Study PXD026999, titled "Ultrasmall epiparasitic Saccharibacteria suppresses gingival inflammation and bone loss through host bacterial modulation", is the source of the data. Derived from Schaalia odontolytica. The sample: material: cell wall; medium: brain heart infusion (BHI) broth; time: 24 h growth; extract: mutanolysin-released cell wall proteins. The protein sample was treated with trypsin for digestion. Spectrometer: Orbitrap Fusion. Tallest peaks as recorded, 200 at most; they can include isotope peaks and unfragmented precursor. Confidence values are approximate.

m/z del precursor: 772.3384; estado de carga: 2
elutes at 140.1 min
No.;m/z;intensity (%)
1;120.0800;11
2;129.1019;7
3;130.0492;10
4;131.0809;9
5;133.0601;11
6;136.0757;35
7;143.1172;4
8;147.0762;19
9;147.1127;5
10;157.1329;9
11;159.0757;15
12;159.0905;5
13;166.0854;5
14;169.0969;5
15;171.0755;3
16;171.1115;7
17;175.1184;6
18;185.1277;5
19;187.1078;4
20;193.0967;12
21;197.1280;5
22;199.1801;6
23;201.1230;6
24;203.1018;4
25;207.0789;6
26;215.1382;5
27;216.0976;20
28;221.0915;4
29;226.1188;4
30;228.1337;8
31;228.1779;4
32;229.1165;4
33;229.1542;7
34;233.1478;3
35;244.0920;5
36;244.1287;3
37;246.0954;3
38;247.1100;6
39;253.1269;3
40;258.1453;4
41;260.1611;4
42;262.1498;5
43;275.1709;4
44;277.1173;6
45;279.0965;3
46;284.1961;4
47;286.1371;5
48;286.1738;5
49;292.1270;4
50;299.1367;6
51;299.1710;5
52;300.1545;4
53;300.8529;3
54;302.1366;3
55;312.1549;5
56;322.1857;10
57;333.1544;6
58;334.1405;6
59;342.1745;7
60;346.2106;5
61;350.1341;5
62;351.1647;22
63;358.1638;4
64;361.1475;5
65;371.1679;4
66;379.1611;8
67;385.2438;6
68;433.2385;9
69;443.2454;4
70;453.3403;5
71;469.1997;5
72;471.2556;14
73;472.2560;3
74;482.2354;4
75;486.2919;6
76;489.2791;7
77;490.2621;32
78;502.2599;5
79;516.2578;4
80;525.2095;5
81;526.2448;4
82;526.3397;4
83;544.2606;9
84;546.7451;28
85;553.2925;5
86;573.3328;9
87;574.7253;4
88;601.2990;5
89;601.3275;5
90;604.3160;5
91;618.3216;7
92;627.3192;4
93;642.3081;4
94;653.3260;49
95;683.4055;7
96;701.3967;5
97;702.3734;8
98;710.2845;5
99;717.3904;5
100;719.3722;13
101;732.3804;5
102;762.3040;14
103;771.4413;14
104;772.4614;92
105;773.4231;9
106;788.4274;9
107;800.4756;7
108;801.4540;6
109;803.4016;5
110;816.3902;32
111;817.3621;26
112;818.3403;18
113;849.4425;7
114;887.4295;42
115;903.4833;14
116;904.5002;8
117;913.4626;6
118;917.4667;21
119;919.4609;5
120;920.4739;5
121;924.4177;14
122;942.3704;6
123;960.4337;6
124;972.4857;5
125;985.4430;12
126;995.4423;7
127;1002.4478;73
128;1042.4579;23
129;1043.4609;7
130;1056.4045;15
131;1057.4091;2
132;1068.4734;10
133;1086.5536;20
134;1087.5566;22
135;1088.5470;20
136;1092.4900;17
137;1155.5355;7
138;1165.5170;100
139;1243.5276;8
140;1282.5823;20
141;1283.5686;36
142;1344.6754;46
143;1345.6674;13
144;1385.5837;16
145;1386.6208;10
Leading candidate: SAGYYDAYYGSAQK, 99%
Monoisotopic mass: 1542.6627 Da | Matched intensity: 32% | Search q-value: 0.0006 | Protein match: Glutamyl-tRNA(Gln) amidotransferase subunit A (gatA, A0A2X0VE19) | Protein positions: 376-389 | Organism: Schaalia odontolytica | Neutral mass: 1542.662 Da | Residues whose order the peaks leave open: S1-A2
Peak labels: y1-H2O (129.1019); a2 (131.0809); imm(Y) (136.0757); y1 (147.1127); b2 (159.0757); b3 (216.0976); y2-NH3 (258.1453); y2 (275.1709); int(AGY) (292.1270); y3 (346.2106); int(YDA) (350.1341); a4 (351.1647); b4-H2O (361.1475); b4 (379.1611); y4 (433.2385); y5 (490.2621); y6 (653.3260); b7-H2O (710.2845); y7 (816.3902); y8 (887.4295); y9-NH3 (985.4430); y9 (1002.4478); y10 (1165.5170); y12 (1385.5837)